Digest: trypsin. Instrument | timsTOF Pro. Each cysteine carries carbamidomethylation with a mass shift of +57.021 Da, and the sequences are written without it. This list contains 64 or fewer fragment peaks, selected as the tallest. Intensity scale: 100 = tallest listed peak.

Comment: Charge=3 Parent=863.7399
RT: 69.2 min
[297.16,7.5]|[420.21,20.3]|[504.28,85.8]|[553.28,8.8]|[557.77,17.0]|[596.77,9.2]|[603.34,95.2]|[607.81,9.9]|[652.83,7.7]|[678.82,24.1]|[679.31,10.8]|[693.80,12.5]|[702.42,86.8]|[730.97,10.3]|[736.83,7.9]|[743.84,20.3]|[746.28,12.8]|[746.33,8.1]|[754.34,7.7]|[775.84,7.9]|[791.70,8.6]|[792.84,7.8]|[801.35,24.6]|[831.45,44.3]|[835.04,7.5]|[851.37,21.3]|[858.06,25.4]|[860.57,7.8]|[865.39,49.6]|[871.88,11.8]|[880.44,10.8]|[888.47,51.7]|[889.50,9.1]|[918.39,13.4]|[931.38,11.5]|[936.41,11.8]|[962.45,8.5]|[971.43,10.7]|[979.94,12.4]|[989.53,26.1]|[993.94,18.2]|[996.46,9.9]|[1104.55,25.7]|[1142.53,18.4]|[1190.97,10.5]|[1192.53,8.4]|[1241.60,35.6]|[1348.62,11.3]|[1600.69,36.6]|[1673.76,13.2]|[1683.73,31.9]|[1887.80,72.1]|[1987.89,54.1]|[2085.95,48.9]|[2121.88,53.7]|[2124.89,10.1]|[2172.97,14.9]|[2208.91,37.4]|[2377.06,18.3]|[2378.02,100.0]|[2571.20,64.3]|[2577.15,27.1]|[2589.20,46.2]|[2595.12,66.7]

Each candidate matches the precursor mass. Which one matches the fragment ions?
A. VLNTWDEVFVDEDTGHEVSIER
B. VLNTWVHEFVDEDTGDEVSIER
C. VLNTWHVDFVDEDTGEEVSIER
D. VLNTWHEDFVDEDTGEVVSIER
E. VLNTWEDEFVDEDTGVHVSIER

D fits best. b and y ions matched: 9 for A, 6 for B, 6 for C, 19 for D and 9 for E.

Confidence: very strong, 99%
Peak annotations: 504.28: y4, 603.34: y5, 678.82: b11^2, 702.42: y6, 831.45: y7, 851.37: b14^2, 858.06: prec-NH3^3, 880.44: b7, 888.47: y8, 979.94: y17-NH3^2, 989.53: y9, 993.94: b17^2, 1104.55: y10, 1142.53: b9, 1241.60: b10, 1348.62: y12, 1600.69: b13, 1683.73: b14-H2O, 1887.80: b16, 2085.95: b18, 2172.97: b19, 2377.06: y20, 2589.20: prec